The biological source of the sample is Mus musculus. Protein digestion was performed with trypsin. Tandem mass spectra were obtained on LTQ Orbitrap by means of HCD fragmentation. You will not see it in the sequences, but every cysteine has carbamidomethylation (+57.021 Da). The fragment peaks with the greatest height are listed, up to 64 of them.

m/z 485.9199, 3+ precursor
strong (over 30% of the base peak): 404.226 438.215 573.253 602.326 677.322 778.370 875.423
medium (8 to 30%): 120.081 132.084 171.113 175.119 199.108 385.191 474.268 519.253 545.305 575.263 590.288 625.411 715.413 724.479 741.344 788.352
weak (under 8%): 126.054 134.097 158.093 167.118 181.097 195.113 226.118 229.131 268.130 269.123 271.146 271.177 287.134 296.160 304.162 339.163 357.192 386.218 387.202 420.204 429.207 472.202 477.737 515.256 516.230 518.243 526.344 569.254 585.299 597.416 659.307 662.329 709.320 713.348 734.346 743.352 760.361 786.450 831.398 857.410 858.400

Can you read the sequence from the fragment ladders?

A neutral mass of 1454.738 Da follows from the precursor at m/z 485.9199 with charge 3+.

y ladder (C-terminus first), start = water + proton (19.018):
y1 175.119: +156.101 = R
y2 304.162: +129.043 = E
y4 474.268: +170.106 = possibly A + V, or G + L/I (order not shown)
y5 545.305: +71.037 = A
y6 602.326: +57.021 = G
y7 715.413: +113.087 = L/I
y8 786.450: +71.037 = A
What is left from the last y ion to MH+: 669.30 = residues not identified by this step

Start at 1.007 (a proton) and follow the b series from the N-terminus:
b(n) 385.191: +384.184 = residues not identified by this step
b(n) 516.230: +131.039 = M
b(n) 573.253: +57.023 = G
b(n) 741.344: +168.091 = possibly A + P (order not shown)

Between the cleavages of b 573.253 and y 786.450, by the precursor mass: 97.05 = P

These steps get as far as [384.184 Da]MGPALGA[170.106 Da]ER, leaving the gaps open. L stands for leucine or isoleucine, which have the same mass.

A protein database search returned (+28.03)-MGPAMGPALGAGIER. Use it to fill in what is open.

(+28.03)-MGPA accounts for the 384.184 gap (calc. 384.183).
GI accounts for the 170.106 gap (calc. 170.106).
Whole peptide: calculated 1454.737 Da, measured 1454.738.

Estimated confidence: 90%
Fragment matches: 602.326 -> y6; 573.253 -> b6; 175.119 -> y1; 132.084 -> a1; 474.268 -> y4; 741.344 -> b8; 715.413 -> y7; 545.305 -> y5; 385.191 -> b4; 516.230 -> b5; 786.450 -> y8; 158.093 -> y1-NH3; 287.134 -> y2-NH3; 713.348 -> a8; 585.299 -> y6-NH3; 304.162 -> y2; 226.118 -> internal GPA